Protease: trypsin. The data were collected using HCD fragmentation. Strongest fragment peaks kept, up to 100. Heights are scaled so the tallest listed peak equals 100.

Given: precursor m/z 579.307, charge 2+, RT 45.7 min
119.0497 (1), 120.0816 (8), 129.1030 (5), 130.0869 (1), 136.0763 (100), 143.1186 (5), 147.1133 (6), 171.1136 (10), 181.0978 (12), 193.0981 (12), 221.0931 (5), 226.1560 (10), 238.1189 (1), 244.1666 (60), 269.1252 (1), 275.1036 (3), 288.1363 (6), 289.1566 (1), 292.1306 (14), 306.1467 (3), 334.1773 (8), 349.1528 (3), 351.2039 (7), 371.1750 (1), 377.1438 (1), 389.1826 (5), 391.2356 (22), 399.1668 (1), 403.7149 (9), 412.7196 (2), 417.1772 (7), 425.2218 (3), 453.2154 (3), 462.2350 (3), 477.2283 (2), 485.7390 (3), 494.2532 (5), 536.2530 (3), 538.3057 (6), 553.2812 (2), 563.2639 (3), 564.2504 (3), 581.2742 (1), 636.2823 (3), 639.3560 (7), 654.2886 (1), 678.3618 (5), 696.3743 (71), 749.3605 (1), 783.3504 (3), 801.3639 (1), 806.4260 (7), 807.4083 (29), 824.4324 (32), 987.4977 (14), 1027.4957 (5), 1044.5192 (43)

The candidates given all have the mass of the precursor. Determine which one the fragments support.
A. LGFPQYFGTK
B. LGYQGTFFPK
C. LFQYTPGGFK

Option B, LGYQGTFFPK.

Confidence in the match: 0.99
Interpreted peaks: imm. F = 120.0816, y1-18 = 129.1030, y1-17 = 130.0869, imm. Y = 136.0763, a2 = 143.1186, y1 = 147.1133, b2 = 171.1136, internal-GY-28 = 193.0981, internal-GY = 221.0931, y2-18 = 226.1560, y2 = 244.1666, internal-GTF-18 = 288.1363, internal-YQ = 292.1306, internal-GTF = 306.1467, b3 = 334.1773, internal-GYQ = 349.1528, y3 = 391.2356, y7-18(2+) = 403.7149, y7(2+) = 412.7196, internal-GTFF = 453.2154, b4 = 462.2350, y8-17(2+) = 485.7390, y8(2+) = 494.2532, y4 = 538.3057, y5 = 639.3560, y6-18 = 678.3618, y6 = 696.3743, b7-18 = 749.3605, y7-18 = 806.4260, y7-17 = 807.4083, y7 = 824.4324, y8 = 987.4977, y9-17 = 1027.4957, y9 = 1044.5192